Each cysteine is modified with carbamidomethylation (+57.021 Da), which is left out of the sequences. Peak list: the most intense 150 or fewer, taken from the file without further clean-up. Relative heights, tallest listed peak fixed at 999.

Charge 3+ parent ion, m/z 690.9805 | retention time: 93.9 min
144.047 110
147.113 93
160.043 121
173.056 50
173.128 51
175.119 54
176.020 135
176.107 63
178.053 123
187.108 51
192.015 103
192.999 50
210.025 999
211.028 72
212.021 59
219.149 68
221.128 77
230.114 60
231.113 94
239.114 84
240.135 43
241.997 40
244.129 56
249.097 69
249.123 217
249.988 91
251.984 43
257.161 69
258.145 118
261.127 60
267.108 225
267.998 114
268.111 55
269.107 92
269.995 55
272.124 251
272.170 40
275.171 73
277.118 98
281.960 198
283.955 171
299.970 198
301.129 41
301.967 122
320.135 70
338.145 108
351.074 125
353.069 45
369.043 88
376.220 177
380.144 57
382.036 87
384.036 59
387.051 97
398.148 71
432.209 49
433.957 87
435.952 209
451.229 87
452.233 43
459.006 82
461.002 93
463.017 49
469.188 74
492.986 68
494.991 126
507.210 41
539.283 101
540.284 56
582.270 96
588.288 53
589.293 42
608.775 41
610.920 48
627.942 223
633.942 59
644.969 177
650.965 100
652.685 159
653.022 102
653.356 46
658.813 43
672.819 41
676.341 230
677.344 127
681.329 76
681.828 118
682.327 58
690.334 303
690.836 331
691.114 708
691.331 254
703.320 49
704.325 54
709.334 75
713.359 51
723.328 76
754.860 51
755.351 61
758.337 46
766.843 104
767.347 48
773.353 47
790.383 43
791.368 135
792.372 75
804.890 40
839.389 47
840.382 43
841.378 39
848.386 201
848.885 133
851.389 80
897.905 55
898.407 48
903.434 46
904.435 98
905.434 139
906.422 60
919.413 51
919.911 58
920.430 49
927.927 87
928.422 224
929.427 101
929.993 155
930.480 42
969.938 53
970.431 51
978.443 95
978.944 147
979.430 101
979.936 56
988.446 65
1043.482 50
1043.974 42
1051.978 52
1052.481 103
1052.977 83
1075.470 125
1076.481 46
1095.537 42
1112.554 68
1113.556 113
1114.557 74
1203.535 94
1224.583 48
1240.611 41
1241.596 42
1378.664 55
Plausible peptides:
1) EFVYDTIQSHQYQCPR, 99%
Bonds covered: 13 of 15
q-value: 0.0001
Species: Mus musculus
Residues whose order the peaks leave open: E1-F2, Y12-Q13
Peak annotations:
ion	m/z
y4-NH3^2+	272.12
a2	249.12
y13^2+	848.39
y13^2+ iso1	848.89
y8	1075.47
y12^2+	766.84
b8-NH3	979.43
b2	277.12
b8-H2O	978.44
y9	1203.54
y6	851.39
y5	723.33
y11^2+	709.33
y7	988.45
y14^2+	897.91
y1	175.12
y3	432.21
y14^2+ iso1	898.41
y12^2+ iso1	767.35
y13-H2O^2+	839.39
y12-NH3^2+	758.34
y8 iso1	1076.48
y10^2+	658.81
y2	272.17

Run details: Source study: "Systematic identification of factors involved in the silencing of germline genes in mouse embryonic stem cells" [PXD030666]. The sample material stems from Mus musculus. The study seeks factors that silence germline genes in mouse embryonic stem cells, using a genome-wide CRISPR knockout screen with a Dazl-GFP reporter. For proteomics, endogenous USP7 was immunoprecipitated from wild-type and Usp7-knockout embryonic stem cells in three independent experiments. The knockout cells serve as the negative control for identifying USP7 interactors. Sample conditions: material: embryonic stem cells; genotype: Usp7 knockout; treatment: anti-USP7 immunoprecipitation; extract: USP7 immunoprecipitate. The protein sample was treated with trypsin for digestion. Spectra from Q Exactive Plus.